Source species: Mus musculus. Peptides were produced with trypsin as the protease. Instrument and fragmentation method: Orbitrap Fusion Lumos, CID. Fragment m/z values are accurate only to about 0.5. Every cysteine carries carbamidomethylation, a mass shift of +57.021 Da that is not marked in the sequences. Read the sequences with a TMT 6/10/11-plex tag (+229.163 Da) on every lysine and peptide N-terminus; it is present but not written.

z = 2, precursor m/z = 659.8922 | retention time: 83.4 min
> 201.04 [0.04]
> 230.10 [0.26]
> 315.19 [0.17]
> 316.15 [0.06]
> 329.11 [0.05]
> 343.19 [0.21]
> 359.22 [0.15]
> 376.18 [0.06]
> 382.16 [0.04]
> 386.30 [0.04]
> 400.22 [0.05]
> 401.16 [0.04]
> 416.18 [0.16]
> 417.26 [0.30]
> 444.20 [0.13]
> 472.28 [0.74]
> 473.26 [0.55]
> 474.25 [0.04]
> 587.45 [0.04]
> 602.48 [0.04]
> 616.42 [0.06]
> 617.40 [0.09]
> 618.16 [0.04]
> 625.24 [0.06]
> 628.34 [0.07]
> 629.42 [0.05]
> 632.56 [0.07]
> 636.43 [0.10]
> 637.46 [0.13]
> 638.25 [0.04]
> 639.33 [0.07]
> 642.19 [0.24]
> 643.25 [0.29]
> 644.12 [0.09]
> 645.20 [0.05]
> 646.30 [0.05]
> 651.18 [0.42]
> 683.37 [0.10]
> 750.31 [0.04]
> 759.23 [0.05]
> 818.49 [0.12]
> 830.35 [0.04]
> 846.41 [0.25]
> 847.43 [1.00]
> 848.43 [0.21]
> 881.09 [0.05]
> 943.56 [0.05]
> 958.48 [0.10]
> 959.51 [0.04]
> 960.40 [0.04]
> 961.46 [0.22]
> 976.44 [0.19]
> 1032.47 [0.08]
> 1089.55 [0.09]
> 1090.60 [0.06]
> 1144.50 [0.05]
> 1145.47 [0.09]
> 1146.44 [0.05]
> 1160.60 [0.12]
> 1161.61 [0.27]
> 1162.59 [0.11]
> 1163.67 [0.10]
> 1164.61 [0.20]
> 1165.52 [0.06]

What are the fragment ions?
[(376.18, "y1"), (636.43, "y3"), (750.31, "y4"), (847.43, "y5"), (976.44, "y6"), (343.19, "b1"), (472.28, "b2"), (683.37, "b4"), (846.41, "b5"), (943.56, "b6"), (359.22, "y1-17"), (830.35, "y5-17"), (958.48, "y6-18"), (315.19, "a1"), (444.20, "a2"), (651.18, "p-18^2"), (848.43, "y5 iso1")]

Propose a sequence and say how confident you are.
  IEPNYPK (secure, 99%)

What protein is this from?
Coronin-2B (Coro2b, Q8BH44), residues 76 to 82.

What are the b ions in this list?
b1, b2, b4, b5 and b6.

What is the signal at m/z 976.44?
m/z 976.44: y6, the last 6 residues (EPNYPK), charge 1+.